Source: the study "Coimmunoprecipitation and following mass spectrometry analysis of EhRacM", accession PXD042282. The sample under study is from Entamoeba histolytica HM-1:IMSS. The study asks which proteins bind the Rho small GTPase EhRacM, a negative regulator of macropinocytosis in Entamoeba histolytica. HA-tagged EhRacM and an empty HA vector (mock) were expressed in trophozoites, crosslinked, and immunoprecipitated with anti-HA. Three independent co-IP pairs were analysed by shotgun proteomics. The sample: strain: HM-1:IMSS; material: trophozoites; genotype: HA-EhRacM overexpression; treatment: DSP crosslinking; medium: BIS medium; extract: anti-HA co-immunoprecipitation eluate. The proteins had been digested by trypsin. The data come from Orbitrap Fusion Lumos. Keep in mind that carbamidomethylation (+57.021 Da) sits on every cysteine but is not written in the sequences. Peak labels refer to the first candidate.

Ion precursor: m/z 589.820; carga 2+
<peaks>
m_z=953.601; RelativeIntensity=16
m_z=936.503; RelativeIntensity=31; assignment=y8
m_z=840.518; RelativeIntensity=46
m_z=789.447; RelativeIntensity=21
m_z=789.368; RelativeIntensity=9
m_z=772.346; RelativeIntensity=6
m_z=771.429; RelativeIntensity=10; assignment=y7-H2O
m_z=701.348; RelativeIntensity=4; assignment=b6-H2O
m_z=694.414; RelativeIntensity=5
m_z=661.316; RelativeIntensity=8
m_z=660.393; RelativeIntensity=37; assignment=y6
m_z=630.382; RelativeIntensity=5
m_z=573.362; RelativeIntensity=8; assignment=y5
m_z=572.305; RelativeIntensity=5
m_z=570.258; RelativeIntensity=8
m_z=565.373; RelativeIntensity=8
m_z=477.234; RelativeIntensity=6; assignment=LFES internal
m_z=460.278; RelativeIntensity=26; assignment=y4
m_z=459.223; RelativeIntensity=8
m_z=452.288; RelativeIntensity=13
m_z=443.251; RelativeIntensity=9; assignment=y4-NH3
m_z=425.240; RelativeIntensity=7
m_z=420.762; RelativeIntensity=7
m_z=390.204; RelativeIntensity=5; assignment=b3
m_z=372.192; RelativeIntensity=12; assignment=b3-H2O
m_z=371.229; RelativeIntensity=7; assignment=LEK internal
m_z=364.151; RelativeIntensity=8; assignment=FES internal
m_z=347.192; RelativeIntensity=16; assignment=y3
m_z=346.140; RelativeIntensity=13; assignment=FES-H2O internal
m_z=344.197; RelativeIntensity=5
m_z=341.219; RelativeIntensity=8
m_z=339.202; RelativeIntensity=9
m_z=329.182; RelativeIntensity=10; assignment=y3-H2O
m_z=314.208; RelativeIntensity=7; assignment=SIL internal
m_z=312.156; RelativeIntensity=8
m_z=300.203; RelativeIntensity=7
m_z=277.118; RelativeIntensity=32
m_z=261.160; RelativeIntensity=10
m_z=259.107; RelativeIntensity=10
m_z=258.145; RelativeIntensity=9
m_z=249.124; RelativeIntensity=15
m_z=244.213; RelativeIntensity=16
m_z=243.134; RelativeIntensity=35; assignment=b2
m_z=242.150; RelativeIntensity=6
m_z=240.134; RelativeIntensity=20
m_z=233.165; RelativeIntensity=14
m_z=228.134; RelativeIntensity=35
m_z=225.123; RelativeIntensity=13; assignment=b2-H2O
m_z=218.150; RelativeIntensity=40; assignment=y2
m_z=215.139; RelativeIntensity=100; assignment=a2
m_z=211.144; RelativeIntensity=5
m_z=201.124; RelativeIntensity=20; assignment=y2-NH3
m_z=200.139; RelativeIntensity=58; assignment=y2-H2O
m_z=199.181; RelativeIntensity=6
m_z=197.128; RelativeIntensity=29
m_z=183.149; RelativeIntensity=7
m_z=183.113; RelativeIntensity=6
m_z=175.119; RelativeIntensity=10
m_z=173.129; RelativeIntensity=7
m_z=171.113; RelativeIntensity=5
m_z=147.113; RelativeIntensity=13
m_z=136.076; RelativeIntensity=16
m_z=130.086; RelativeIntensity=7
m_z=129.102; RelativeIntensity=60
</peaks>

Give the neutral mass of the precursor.
1177.625 Da; that is (m/z − 1.00728) times 2.

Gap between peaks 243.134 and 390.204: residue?
Spacing 147.070 -> phenylalanine (F), residue mass 147.068.

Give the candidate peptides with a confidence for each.
ELFESILEKA (0.99)

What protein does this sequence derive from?
TFIIB-type domain-containing protein (EHI_050980, C4LTW8), residues 275 to 284.

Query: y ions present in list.
y2, y3, y4, y5, y6 and y8.